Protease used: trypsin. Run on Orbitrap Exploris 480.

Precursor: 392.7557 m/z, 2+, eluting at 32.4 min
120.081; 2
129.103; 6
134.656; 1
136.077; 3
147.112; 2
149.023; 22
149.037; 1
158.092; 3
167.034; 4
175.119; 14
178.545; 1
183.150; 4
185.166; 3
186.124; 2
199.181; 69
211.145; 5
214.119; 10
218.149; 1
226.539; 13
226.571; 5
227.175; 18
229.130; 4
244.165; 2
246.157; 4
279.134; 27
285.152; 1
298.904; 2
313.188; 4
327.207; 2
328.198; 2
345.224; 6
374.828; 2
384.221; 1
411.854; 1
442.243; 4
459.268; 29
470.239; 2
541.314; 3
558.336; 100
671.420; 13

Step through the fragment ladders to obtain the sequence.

Precursor m/z = 392.7557, charge = 2+, neutral mass = 783.497 Da.

y series from the C-terminal end, starting value H2O + H+ (19.018):
y1 175.119: +156.101 = R
y2 246.157: +71.038 = A
y3 345.224: +99.067 = V
y4 459.268: +114.044 = N
y5 558.336: +99.068 = V
y6 671.420: +113.084 = L/I
Last y ion to MH+: 113.08 = L/I

With a calculated mass of 783.497 Da, LIVNVAR is the matched peptide. The mass differences alone cannot distinguish L from I.

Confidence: very strong
Assigned peaks:
ion	m/z
y1-NH3	158.092
y1	175.119
int(VN-CO)	186.124
a2	199.181
int(VN)	214.119
b2	227.175
y2-NH3	229.130
y2	246.157
int(VNV)	313.188
y3-NH3	328.198
y3	345.224
y4-NH3	442.243
y4	459.268
y5-NH3	541.314
y5	558.336
y6	671.420